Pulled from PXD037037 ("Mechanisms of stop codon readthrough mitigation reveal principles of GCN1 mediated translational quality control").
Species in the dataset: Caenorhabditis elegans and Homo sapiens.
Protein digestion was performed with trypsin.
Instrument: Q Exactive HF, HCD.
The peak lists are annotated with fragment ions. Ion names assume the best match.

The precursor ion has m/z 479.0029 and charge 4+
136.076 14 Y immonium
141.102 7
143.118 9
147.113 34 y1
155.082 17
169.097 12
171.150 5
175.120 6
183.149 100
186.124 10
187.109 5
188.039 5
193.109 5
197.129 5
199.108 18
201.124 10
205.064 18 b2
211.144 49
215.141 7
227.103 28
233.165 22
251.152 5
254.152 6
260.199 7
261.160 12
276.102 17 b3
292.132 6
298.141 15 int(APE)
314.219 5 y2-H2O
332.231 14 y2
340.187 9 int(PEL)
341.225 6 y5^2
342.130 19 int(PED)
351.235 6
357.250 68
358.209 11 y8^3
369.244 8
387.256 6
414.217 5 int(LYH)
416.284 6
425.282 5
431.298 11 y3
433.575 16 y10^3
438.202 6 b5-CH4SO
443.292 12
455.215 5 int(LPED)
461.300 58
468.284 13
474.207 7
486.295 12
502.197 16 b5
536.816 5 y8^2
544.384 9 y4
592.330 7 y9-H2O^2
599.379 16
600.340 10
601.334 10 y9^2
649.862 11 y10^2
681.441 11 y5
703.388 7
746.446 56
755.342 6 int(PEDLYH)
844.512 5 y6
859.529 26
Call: GM[Oxidation]APELPEDLYHLVK[Carbamidomethyl]K 85%; else GM[Oxidation]APELPEDLYHLVKK[Carbamidomethyl] 5%
Modified residues: oxidation on M2 and carbamidomethylation on K15
Molecular formula: C86H137N21O26S
Precursor mass error: +3.2 ppm
Cleavages seen: 12 of 15
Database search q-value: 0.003
Taxon: Caenorhabditis elegans